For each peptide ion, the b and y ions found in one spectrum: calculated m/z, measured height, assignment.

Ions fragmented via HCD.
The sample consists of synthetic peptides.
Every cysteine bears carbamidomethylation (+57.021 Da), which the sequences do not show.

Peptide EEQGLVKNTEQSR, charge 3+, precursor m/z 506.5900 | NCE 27
175.119: 2 y1 | 259.092: 7 b2 | 262.151: 5 y2
310.654: 4 y5^2 | 390.210: 30 y3 | 431.723: 37 y7^2
481.257: 44 y8^2 | 519.252: 17 y4 | 537.799: 13 y9^2
566.309: 100 y10^2 | 620.300: 15 y5 | 630.339: 35 y11^2
694.860: 4 y12^2 | 734.343: 28 y6 | 862.438: 8 y7
961.506: 2 y8

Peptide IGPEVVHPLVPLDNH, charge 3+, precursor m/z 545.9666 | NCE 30
156.077: 27 y1 | 171.113: 20 b2 | 270.120: 25 y2
298.145: 19 y5^2 | 347.680: 1 y6^2 | 385.147: 9 y3
397.208: 1 b4 | 415.232: 3 b8^2 | 452.748: 24 y8^2
471.774: 2 b9^2 | 496.277: 2 b5 | 498.231: 4 y4
521.277: 13 y9^2 | 570.812: 5 y10^2 | 595.283: 100 y5
620.346: 21 y11^2 | 684.867: 20 y12^2 | 694.352: 18 y6
732.404: 5 b7 | 733.394: 30 y13^2 | 761.904: 81 y14^2
807.436: 5 y7 | 829.457: 3 b8 | 904.489: 35 y8
1041.548: 10 y9 | 1140.616: 3 y10 | 1368.727: 4 y12

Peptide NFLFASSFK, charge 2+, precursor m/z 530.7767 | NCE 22
147.113: 1 y1 | 262.119: 56 b2 | 375.203: 40 b3
381.213: 2 y3 | 400.221: 2 y7^2 | 468.245: 7 y4
473.755: 6 y8^2 | 522.271: 23 b4 | 539.282: 22 y5
593.308: 1 b5 | 686.351: 80 y6 | 799.435: 100 y7
946.503: 3 y8

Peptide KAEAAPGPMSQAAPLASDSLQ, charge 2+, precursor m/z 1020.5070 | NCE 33
147.076: 100 y1 | 200.139: 9 b2 | 260.160: 46 y2
329.182: 13 b3 | 347.193: 7 y3 | 400.219: 25 b4
462.219: 4 y4 | 470.731: 2 b10^2 | 471.256: 94 b5
534.761: 8 b11^2 | 549.251: 10 y5 | 568.309: 14 b6
570.279: 22 b12^2 | 605.798: 11 b13^2 | 620.289: 9 y6
625.330: 16 b7 | 654.324: 11 b14^2 | 710.866: 5 b15^2
733.373: 3 y7 | 830.425: 55 y8 | 853.424: 17 b9
901.463: 9 y9 | 940.456: 12 b10 | 1068.514: 16 b11
1139.551: 28 b12 | 1210.589: 87 b13 | 1420.725: 6 b15
1491.762: 4 b16 | 1569.758: 2 y16

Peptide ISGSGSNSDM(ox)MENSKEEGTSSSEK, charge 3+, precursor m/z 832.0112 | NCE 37
147.113: 49 y1 | 201.123: 70 b2 | 258.145: 44 b3
276.155: 26 y2 | 345.177: 17 b4 | 363.187: 53 y3
450.219: 43 y4 | 537.251: 58 y5 | 638.299: 26 y6
641.792: 15 y12^2 | 695.321: 86 y7 | 706.313: 20 y13^2
771.833: 21 y14^2 | 824.363: 82 y8 | 845.351: 24 y15^2
902.864: 18 y16^2 | 946.380: 38 y17^2 | 953.406: 100 y9
1003.402: 17 y18^2 | 1081.501: 38 y10 | 1168.533: 45 y11
1282.576: 59 y12 | 1411.618: 36 y13 | 1542.659: 14 y14

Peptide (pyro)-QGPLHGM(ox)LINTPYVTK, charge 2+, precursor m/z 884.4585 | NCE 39
147.113: 56 y1 | 248.160: 95 y2 | 266.114: 45 b3
347.229: 44 y3 | 510.292: 12 y4 | 516.257: 100 b5
573.278: 88 b6 | 581.290: 19 b11^2 | 607.345: 69 y5
708.393: 10 y6 | 720.313: 73 b7 | 822.436: 12 y7
833.397: 73 b8 | 946.482: 53 b9 | 1060.524: 28 b10
1161.572: 18 b11

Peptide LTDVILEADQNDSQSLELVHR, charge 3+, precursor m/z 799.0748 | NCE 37
175.119: 55 y1 | 215.139: 45 b2 | 312.178: 47 y2
330.166: 100 b3 | 383.732: 2 y6^2 | 411.246: 47 y3
427.248: 3 y7^2 | 429.234: 41 b4 | 524.330: 50 y4
534.793: 3 y9^2 | 542.318: 13 b5 | 653.373: 48 y5
655.403: 3 b6 | 766.457: 24 y6 | 806.390: 3 y14^2
853.489: 63 y7 | 855.482: 6 b8 | 870.911: 4 y15^2
927.453: 5 y16^2 | 981.548: 19 y8 | 1068.580: 50 y9
1183.607: 27 y10 | 1297.650: 29 y11 | 1425.708: 10 y12
1540.735: 12 y13 | 1542.728: 2 b14 | 1611.772: 9 y14
1740.815: 5 y15 | 1853.899: 3 y16

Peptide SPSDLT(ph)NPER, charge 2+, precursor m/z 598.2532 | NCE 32
175.119: 43 y1 | 185.092: 96 b2 | 272.124: 24 b3
387.151: 60 b4 | 401.214: 100 y3 | 500.235: 19 b5
515.257: 86 y4 | 554.737: 75 y9^2 | 696.271: 10 y5
924.382: 27 y7 | 1011.414: 67 y8

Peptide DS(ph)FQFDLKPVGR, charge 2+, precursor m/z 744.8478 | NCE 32
175.119: 6 y1 | 232.140: 9 y2 | 331.209: 3 y3
392.737: 2 y7^2 | 428.262: 100 y4 | 466.272: 8 y8^2
530.301: 13 y9^2 | 556.357: 29 y5 | 558.160: 2 b4
603.835: 7 y10^2 | 669.441: 40 y6 | 784.468: 45 y7
931.536: 63 y8 | 1059.595: 21 y9

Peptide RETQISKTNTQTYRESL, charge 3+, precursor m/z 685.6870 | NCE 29
132.102: 22 y1 | 472.762: 44 b8^2 | 504.278: 22 y4
515.257: 67 b4 | 529.783: 22 b9^2 | 580.307: 22 b10^2
628.341: 78 b5 | 644.336: 11 b11^2 | 667.341: 44 y5
715.373: 89 b6 | 768.389: 100 y6 | 843.468: 89 b7
896.447: 89 y7 | 997.495: 67 y8 | 1111.538: 67 y9
1212.585: 56 y10

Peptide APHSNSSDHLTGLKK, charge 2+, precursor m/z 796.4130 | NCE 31
147.113: 3 y1 | 169.097: 3 b2 | 275.208: 7 y2
306.156: 11 b3 | 393.188: 4 b4 | 445.313: 6 y4
546.361: 6 y5 | 574.260: 2 b11^2 | 594.263: 3 b6
602.771: 5 b12^2 | 643.839: 7 y12^2 | 659.313: 5 b13^2
659.445: 3 y6 | 712.368: 100 y13^2 | 723.360: 7 b14^2
760.894: 21 y14^2 | 911.531: 2 y8 | 933.381: 2 b9
998.563: 3 y9 | 1046.465: 3 b10 | 1085.595: 5 y10
1199.638: 9 y11 | 1286.670: 20 y12 | 1317.618: 3 b13
1423.729: 8 y13